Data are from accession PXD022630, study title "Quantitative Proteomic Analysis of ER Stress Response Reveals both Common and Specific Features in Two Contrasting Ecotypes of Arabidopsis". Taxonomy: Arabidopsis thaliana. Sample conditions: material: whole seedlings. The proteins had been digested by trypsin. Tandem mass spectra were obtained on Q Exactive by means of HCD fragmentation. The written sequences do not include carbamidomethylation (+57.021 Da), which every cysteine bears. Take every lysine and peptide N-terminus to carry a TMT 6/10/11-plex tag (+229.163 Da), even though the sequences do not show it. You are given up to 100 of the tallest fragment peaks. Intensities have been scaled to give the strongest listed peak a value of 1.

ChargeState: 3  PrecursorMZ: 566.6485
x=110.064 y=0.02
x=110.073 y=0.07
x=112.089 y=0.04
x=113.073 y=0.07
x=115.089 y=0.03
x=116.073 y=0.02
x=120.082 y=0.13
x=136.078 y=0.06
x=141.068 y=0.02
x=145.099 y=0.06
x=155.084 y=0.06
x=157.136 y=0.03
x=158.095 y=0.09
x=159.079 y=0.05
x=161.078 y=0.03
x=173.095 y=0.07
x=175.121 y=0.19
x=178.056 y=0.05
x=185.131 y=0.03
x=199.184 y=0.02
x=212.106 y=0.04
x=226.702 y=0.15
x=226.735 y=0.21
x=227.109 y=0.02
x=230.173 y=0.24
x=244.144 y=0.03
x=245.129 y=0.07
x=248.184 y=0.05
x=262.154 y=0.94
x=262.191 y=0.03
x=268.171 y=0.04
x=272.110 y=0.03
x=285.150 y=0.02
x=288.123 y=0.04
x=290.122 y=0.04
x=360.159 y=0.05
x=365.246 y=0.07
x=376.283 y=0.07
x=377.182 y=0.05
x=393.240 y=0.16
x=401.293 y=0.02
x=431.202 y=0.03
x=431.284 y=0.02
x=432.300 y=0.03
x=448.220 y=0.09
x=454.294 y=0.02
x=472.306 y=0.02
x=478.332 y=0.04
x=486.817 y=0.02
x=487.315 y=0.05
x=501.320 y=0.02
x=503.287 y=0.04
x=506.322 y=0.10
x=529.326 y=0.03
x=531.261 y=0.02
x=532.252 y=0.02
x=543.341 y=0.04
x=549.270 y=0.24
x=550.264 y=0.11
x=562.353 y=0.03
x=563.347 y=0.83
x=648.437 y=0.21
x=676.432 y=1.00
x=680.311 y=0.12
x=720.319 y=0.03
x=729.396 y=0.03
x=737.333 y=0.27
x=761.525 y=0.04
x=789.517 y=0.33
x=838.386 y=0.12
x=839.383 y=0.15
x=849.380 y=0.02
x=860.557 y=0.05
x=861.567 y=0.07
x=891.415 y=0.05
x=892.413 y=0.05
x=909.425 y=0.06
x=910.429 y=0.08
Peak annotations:
| m/z | ion |
|---|---|
| 175.121 | y1 +R |
| 262.154 | y2 +S |
| 377.182 | y3 +D |
| 448.220 | y4 +A |
| 549.270 | y5 +T |
| 680.311 | y6 +M |
| 737.333 | y7 +G |
| 838.386 | y8 +T |
| 909.425 | y9 +A |
| 393.240 | b1 +Y |
| 506.322 | b2 +L |
| 563.347 | b3 +G |
| 676.432 | b4 +L |
| 789.517 | b5 +L |
| 860.557 | b6 +A |
| 158.095 | y1-NH3 |
| 244.144 | y2-H2O |
| 245.129 | y2-NH3 |
| 360.159 | y3-NH3 |
| 531.261 | y5-H2O |
| 891.415 | y9-H2O |
| 365.246 | a1 |
| 478.332 | a2 |
| 648.437 | a4 |
| 761.525 | a5 |
| 141.068 | TG-H2O internal |
| 145.099 | AT-CO internal |
| 155.084 | AT-H2O internal |
| 157.136 | LA-CO internal |
| 159.079 | TG internal |
| 173.095 | AT internal |
| 185.131 | LA internal |
| 272.110 | TGM-H2O internal |
| 288.123 | TAD internal |
| 290.122 | TGM internal |
| 112.089 | imm. R-NH3 |
| 136.078 | imm. Y |
| 230.173 | intact tag |
| 550.264 | y5 isotope |
| 892.413 | y9-H2O isotope |
Leading candidate: YLGLLATGMTADSR
Estimated confidence: almost certain
Modified residues: only the fixed ones
Explained intensity: 77%
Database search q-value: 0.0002
Residues the ladder does not order: none